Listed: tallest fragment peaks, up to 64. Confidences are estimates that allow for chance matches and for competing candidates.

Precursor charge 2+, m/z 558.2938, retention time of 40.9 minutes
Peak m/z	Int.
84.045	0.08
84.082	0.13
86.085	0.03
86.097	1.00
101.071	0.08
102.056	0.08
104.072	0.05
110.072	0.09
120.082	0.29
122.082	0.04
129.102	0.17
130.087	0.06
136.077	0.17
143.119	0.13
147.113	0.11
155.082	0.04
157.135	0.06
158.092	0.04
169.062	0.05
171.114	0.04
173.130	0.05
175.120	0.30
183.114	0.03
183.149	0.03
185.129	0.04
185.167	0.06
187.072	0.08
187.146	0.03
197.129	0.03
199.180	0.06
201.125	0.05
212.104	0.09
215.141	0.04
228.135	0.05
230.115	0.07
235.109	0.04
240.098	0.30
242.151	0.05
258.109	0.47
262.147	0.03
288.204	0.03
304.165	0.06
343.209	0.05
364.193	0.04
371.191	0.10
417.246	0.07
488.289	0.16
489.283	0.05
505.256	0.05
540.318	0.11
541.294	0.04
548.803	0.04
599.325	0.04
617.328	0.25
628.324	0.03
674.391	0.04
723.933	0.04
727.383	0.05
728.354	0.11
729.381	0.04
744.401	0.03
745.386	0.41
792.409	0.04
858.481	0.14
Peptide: (+27.99)-ASALQEALER (probable)
Modified residues: formylation on the N-terminus
Calculated mass: 1114.5619 Da
Share of listed intensity explained: 62%
Bond coverage: 8 of 9
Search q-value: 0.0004
Protein match: Aromatic-L-amino-acid decarboxylase (DDC, P20711)
Observed mass: 1114.573 Da
Peak annotations:
| m/z | ion |
|---|---|
| 84.045 | imm(E-H2O) |
| 86.097 | imm(L/I) |
| 101.071 | imm(Q) |
| 102.056 | imm(E) |
| 157.135 | int AL-CO |
| 158.092 | y1-NH3 |
| 169.062 | b2-H2O |
| 175.120 | y1 |
| 185.129 | int AL |
| 187.072 | b2 |
| 230.115 | a3 |
| 240.098 | b3-H2O |
| 242.151 | int LQ |
| 258.109 | b3 |
| 304.165 | y2 |
| 364.193 | y6-H2O++ |
| 371.191 | b4 |
| 417.246 | y3 |
| 488.289 | y4 |
| 599.325 | y5-H2O |
| 617.328 | y5 |
| 727.383 | y6-H2O |
| 728.354 | y6-NH3 |
| 745.386 | y6 |
| 858.481 | y7 |

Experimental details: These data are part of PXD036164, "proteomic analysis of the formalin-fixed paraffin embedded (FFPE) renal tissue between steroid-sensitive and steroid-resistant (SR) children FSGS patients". The sample material stems from Homo sapiens. Pediatric focal segmental glomerulosclerosis patients were compared by steroid response to find proteins and pathways linked to steroid resistance. Formalin-fixed paraffin-embedded renal biopsies from steroid-sensitive and steroid-resistant patients were profiled by label-free LC-MS/MS proteomics. Recorded for this sample: material: kidney biopsy, formalin-fixed paraffin-embedded; clinical group: focal segmental glomerulosclerosis (children). Peptides were produced with trypsin as the protease. MS/MS on Q Exactive HF, fragmentation by HCD.